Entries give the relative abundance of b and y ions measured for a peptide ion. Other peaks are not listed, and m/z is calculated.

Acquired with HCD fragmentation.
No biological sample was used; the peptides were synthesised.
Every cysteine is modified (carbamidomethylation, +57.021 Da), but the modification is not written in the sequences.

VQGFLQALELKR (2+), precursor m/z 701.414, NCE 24
175.119:20.0 y1
228.134:72.8 b2
285.156:25.4 b3
303.214:9.0 y2
416.298:15.1 y3
429.264:1.3 y7++
432.224:20.1 b4
485.806:3.9 y8++
545.308:9.6 b5
545.341:16.0 y4
559.340:8.1 y9++
587.851:71.7 y10++
651.880:57.2 y11++
658.425:22.7 y5
673.367:7.8 b6
729.462:43.5 y6
744.404:6.5 b7
857.520:51.1 y7
970.604:45.8 y8
986.531:4.5 b9
1099.615:2.8 b10
1117.673:11.3 y9
1174.694:100.0 y10
1227.710:2.0 b11
1302.753:1.0 y11

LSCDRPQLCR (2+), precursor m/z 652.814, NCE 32
175.119:35.5 y1
201.123:7.6 b2
415.227:100.0 y6++
472.740:8.8 y7++
596.271:11.0 y9++
632.282:27.0 b5
673.345:50.8 y5
857.393:8.4 b7
970.477:16.0 b8
1130.508:13.5 b9

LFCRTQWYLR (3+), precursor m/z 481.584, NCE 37
175.119:54.3 y1
261.160:3.5 b2
288.203:10.7 y2
451.266:21.3 y3
511.780:8.0 y7++
591.795:94.8 y8++
634.816:0.7 b9++
637.346:22.9 y4
665.330:100.0 y9++
678.339:0.8 b5
765.404:9.5 y5
806.398:3.1 b6
866.452:21.4 y6
1155.540:2.6 b8

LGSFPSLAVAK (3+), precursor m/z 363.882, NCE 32
147.113:70.9 y1
171.113:62.2 b2
218.150:100.0 y2
258.145:23.2 b3
317.218:53.7 y3
388.255:68.4 y4
501.340:17.1 y5
588.372:8.9 y6
685.424:14.9 y7

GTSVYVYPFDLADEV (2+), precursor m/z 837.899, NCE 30
118.086:17.1 y1
159.076:6.7 b2
246.108:7.2 b3
247.129:11.3 y2
345.177:20.8 b4
362.156:11.4 y3
508.240:24.7 b5
546.277:11.6 y5
607.309:22.4 b6
661.304:7.2 y6
770.372:15.2 b7
905.425:100.0 y8
1068.488:87.3 y9

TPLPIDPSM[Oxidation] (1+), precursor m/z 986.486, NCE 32
166.053:8.9 y1
199.108:15.6 b2
253.085:17.7 y2
312.192:37.2 b3
350.138:100.0 y3
409.245:19.0 b4
465.165:44.0 y4
522.329:16.1 b5
578.249:1.3 y5
637.356:63.4 b6
675.302:73.2 y6
734.408:0.6 b7
788.386:6.1 y7
821.440:4.4 b8
885.439:2.8 y8

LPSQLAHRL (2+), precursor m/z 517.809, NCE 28
132.102:3.6 y1
211.144:6.2 b2
288.203:4.0 y2
298.176:2.4 b3
369.224:1.7 y6++
412.741:11.0 y7++
425.262:6.8 y3
426.235:5.1 b4
452.262:8.2 b8++
461.267:100.0 y8++
496.299:16.0 y4
539.319:3.0 b5
609.383:13.7 y5
737.442:7.6 y6
747.415:1.5 b7
824.474:29.0 y7
921.526:7.8 y8

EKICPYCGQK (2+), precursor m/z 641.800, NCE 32
147.113:9.1 y1
258.145:20.1 b2
275.171:1.8 y2
332.193:12.2 y3
371.229:42.0 b3
376.673:1.4 y6++
456.689:5.4 y7++
476.207:0.6 b7++
492.223:21.4 y4
504.717:0.2 b8++
531.260:10.5 b4
577.278:14.5 y9++
628.312:0.4 b5
655.287:9.2 y5
752.340:100.0 y6
791.376:1.0 b6
912.370:66.0 y7
951.406:0.9 b7
1008.428:2.7 b8
1025.454:39.1 y8
1136.486:1.8 b9
1153.549:0.3 y9

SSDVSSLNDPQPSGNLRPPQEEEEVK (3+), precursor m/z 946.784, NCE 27
147.113:2.0 y1
175.071:2.5 b2
246.181:3.8 y2
290.098:30.0 b3
375.224:1.4 y3
389.167:9.8 b4
476.199:7.1 b5
504.266:1.8 y4
542.761:0.9 y9++
563.231:2.1 b6
620.812:2.2 y10++
633.309:1.3 y5
676.315:3.0 b7
677.354:1.3 y11++
762.886:3.1 y13++
790.358:0.9 b8
806.402:1.0 y14++
854.929:38.4 y15++
905.385:4.7 b9
918.958:1.0 y16++
967.484:100.0 y17++
1024.998:13.9 y18++
1082.019:27.1 y19++
1084.516:10.3 y9
1130.496:1.4 b11
1138.561:10.1 y20++
1182.077:19.3 y21++
1225.593:26.3 y22++
1240.617:1.3 y10
1275.128:1.5 y23++
1332.641:1.2 y24++
1708.850:4.0 y15

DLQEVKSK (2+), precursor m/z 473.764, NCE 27
147.113:9.6 y1
229.118:37.2 b2
234.145:19.0 y2
357.177:15.7 b3
359.708:36.4 y6++
362.240:17.6 y3
416.250:34.6 y7++
461.308:25.0 y4
486.219:17.5 b4
585.288:7.4 b5
590.351:72.5 y5
718.409:100.0 y6
800.415:5.3 b7

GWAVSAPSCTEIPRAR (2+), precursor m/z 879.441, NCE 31
175.119:59.0 y1
244.108:40.5 b2
315.145:100.0 b3
414.214:13.0 b4
499.310:27.8 y4
501.246:9.3 b5
572.283:13.8 b6
593.803:69.3 y10++
612.394:43.7 y5
629.322:30.4 y11++
672.838:37.6 y12++
722.372:36.4 y13++
757.891:42.2 y14++
1186.600:94.0 y10
1257.637:16.2 y11
1344.669:46.6 y12

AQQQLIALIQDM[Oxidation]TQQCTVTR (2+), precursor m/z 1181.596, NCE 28
175.119:13.5 y1
200.103:9.9 b2
276.167:34.9 y2
328.162:15.5 b3
375.235:11.3 y3
456.220:27.6 b4
476.283:17.1 y4
569.304:75.3 b5
636.313:23.5 y5
682.388:62.8 b6
753.425:67.2 b7
764.372:24.6 y6
866.509:74.9 b8
892.431:16.1 y7
897.448:1.6 y15++
979.594:47.7 b9
993.478:19.1 y8
1018.019:5.1 y17++
1082.048:10.0 y18++
1107.652:6.6 b10
1140.514:21.1 y9
1255.541:43.4 y10
1383.599:100.0 y11
1496.683:63.5 y12
1598.821:1.6 b14
1609.767:27.9 y13
1680.804:43.7 y14
1793.888:10.0 y15